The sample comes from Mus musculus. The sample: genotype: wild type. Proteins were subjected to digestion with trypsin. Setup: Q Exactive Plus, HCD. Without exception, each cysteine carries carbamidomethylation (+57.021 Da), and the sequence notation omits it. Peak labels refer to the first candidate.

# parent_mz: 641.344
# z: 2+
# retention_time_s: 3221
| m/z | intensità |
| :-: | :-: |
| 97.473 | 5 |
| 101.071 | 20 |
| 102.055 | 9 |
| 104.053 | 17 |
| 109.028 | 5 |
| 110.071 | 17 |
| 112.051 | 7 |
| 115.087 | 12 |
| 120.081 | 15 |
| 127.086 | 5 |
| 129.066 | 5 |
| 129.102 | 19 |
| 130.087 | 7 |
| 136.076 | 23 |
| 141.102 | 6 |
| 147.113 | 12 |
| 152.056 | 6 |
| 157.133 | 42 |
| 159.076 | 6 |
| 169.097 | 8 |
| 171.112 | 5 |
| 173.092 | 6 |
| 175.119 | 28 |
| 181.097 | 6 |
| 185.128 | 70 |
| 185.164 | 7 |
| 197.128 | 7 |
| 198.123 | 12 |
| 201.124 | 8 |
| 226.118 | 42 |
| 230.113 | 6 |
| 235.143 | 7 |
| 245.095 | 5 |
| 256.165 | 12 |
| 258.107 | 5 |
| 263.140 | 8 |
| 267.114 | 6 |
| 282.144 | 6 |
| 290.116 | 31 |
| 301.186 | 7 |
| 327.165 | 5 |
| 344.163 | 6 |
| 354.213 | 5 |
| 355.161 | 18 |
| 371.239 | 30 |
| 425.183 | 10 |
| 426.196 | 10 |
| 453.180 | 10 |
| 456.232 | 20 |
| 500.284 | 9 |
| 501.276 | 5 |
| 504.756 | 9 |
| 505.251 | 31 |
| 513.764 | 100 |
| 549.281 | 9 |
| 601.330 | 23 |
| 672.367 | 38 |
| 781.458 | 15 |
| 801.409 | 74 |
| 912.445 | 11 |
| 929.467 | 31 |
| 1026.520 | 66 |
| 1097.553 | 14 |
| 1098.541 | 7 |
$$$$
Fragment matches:
  101.07 Imm-Q
  102.06 Imm-E
  141.10 internal AP-CO
  157.13 a2+
  169.10 internal AP
  173.09 internal AT
  175.12 y1+
  185.13 b2+
  197.13 internal PV
  198.12 internal PQ-CO
  226.12 internal PQ
  230.11 internal QE-CO
  256.17 b3+
  258.11 internal QE
  354.21 y3-NH3+
  355.16 internal PQE
  371.24 y3+
  426.20 internal APQE
  456.23 y8-H2O++
  500.28 y4+
  504.76 y9-H2O++
  505.25 y9-NH3++
  513.76 y9++
  549.28 y10++
  601.33 y5+
  672.37 y6+
  801.41 y7+
  912.45 y8-NH3+
  929.47 y8+
  1026.52 y9+
  1097.55 y10+
Candidates, best first:
1. ALAPQEATEPVR	99%
PTMs: none
Elemental formula: C55H92N16O19
Matched intensity: 71%
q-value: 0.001
Precursor neutral mass: 1280.673 Da